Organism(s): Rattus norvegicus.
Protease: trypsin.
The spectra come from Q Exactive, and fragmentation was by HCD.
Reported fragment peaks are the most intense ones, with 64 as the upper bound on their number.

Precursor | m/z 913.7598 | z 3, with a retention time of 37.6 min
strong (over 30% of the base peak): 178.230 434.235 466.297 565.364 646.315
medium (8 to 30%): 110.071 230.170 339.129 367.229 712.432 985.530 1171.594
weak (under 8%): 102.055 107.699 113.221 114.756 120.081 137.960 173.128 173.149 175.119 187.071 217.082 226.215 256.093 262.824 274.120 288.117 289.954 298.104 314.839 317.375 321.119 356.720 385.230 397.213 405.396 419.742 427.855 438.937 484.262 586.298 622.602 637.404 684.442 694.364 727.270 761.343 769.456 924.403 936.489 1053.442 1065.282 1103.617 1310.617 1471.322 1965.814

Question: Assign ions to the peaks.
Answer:
  175.119 y1 +R
  434.235 y4 +STA
  646.315 y6 +PD
  761.343 y7 +D
  924.403 y8 +Y
  1053.442 y9 +E
  367.229 b1 +[TMT6plex]-H
  466.297 b2 +V
  565.364 b3 +V
  712.432 b4 +F
  356.720 b4++
  769.456 b5 +G
  385.230 b5++
  985.530 b7 +SE
  1171.594 b9 +AD
  586.298 b9++
  419.742 b6-H2O++
  484.262 b7-H2O++
  684.442 a4
  187.071 int(AD)
  217.082 int(SE)
  288.117 int(SEA)
  102.055 imm E
  110.071 imm H
  120.081 imm F
  230.170 tag ion

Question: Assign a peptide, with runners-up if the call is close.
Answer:
- [TMT6plex]-HVVFGSEADEGESLEYDPDSTAR	99%

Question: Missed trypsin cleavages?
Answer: No missed sites.

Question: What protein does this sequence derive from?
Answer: Dynein, axonemal, heavy chain 8 (Dnah8, F1MAM6), residues 1037 to 1059.

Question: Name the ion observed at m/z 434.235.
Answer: It is y4 at m/z 434.235: the last 4 residues (STAR), charge 1+.

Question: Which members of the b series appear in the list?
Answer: b1, b2, b3, b4, b5, b7 and b9.